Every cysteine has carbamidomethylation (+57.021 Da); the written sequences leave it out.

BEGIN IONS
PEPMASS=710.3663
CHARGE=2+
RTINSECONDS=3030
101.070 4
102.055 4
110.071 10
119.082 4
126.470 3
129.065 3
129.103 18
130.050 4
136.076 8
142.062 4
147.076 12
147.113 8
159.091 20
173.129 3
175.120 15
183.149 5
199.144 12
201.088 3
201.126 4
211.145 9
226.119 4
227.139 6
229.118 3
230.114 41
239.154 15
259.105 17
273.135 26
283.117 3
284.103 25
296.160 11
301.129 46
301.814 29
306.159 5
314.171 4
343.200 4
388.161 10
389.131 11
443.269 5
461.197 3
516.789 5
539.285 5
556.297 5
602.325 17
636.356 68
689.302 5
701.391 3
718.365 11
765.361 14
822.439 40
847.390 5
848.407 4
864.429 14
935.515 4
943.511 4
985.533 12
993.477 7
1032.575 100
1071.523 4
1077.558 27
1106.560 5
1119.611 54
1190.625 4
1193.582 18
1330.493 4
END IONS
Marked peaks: 175.12 y1 | 636.36 y6 | 822.44 y7 | 935.52 y8 | 1032.58 y9 | 516.79 y9^2+ | 1119.61 y10 | 301.13 b2 | 388.16 b3 | 283.12 b2-H2O | 284.10 b2-NH3 | 273.14 a2 | 183.15 int PI-CO | 211.15 int PI | 110.07 H immonium | 159.09 W immonium
Proposed peptide: NWSPIWPGHGIR
ID confidence: 0.99
PTMs: none; Chemical formula: C67H94N20O15; Theoretical neutral mass: 1418.7208 Da; Mass error: -1.9 ppm; Backbone bonds with an ion: 6 of 11; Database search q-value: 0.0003; From protein: FAD-dependent oxidoreductase 2 FAD-binding domain-containing protein (SMACR_03624, A0A8S8ZZ36); Position in protein: 309-320

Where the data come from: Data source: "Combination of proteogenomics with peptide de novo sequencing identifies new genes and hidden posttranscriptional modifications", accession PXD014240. Sample species: Sordaria macrospora. Experimental condition: strain: R19027 (wild type); genotype: wild type; genome: PRJNA391581; material: mycelium; time: 7 days; medium: BMM liquid medium; method: trypsin digestion, pH 8. Digestion of the proteins employed trypsin.